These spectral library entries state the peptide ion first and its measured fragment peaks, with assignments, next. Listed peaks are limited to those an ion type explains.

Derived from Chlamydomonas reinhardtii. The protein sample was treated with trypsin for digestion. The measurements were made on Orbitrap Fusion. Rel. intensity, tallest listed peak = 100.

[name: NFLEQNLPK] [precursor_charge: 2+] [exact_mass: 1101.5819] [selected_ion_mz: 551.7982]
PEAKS
84.081(8) (Imm-K-NH3)
86.097(34) (Imm-L/I)
87.056(8) (a1)
101.071(7) (Imm-Q)
102.055(2) (Imm-E)
120.081(58) (Imm-F)
129.102(9) (y1-H2O)
130.086(2) (y1-NH3)
147.112(9) (y1)
215.139(2) (int(LE-CO))
226.154(9) (y2-H2O)
233.164(12) (int(FL-CO))
234.123(100) (a2)
240.096(2) (int(EQ-H2O))
243.108(10) (int(QN))
243.131(2) (int(LE))
244.165(53) (y2)
245.090(4) (b2-NH3)
258.109(3) (int(EQ))
261.158(2) (int(FL))
262.118(27) (b2)
354.140(12) (int(EQN-H2O))
356.190(2) (y6-NH3++)
357.191(2) (b3-H2O)
357.249(6) (y3)
358.177(3) (b3-NH3)
371.191(2) (int(LEQ))
372.151(10) (int(EQN))
375.202(15) (b3)
471.292(4) (y4)
485.233(18) (int(LEQN))
582.320(8) (y5-NH3)
599.351(14) (y5)
710.378(9) (y6-H2O)
728.392(42) (y6)
841.475(45) (y7)
//
How sure: 0.99

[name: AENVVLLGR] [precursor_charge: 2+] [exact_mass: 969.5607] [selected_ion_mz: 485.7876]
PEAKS
173.092(42) (a2)
186.123(24) (int(NV-CO))
201.087(21) (b2)
214.118(11) (int(NV))
232.140(15) (y2)
315.130(40) (b3)
345.225(11) (y3)
386.203(15) (a4)
414.199(11) (b4)
458.309(59) (y4)
557.377(100) (y5)
656.445(15) (y6)
770.490(63) (y7)
//
How sure: 0.99

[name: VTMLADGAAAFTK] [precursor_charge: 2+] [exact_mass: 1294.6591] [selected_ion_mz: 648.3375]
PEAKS
173.128(28) (a2)
183.113(25) (b2-H2O)
201.123(42) (b2)
314.153(84) (b3-H2O)
395.229(19) (y3)
445.246(13) (b4)
548.280(15) (y11++)
608.340(15) (y6)
665.361(37) (y7)
780.389(71) (y8)
851.425(100) (y9)
964.509(62) (y10)
1095.552(35) (y11)
//
How sure: 0.99

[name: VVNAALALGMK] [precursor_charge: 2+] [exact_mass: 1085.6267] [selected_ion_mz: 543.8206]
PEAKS
147.113(6) (y1)
157.134(25) (int(AL-CO))
171.149(71) (a2)
185.128(12) (int(AL))
186.087(12) (int(NA))
199.144(24) (b2)
257.124(7) (int(NAA))
313.187(12) (b3)
335.174(12) (y3)
384.224(7) (b4)
444.751(6) (y9++)
448.259(11) (y4)
519.295(16) (y5)
632.380(19) (y6)
703.416(32) (y7)
774.455(20) (y8)
871.473(14) (y9-NH3)
888.497(100) (y9)
987.563(10) (y10)
//
How sure: 0.99

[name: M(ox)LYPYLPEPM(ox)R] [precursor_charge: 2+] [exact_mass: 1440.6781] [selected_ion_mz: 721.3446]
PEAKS
136.075(31) (Imm-Y)
175.119(3) (y1)
197.128(12) (b2-CH4SO)
199.107(4) (int(PE-CO))
227.102(23) (int(PE))
233.131(39) (a2)
261.126(60) (b2)
340.186(16) (int(LPE))
355.208(5) (y3-CH4SO)
360.192(23) (b3-CH4SO)
374.207(3) (int(LYP))
406.177(3) (b3-H2O)
419.207(8) (y3)
424.189(45) (b3)
581.301(19) (y5-CH4SO)
645.303(27) (y5)
694.383(3) (y6-CH4SO)
758.379(4) (y6)
921.434(3) (y7)
954.502(100) (y8-CH4SO)
959.477(17) (b8-CH4SO)
1018.497(43) (y8)
1117.558(16) (y9-CH4SO)
//
How sure: 0.99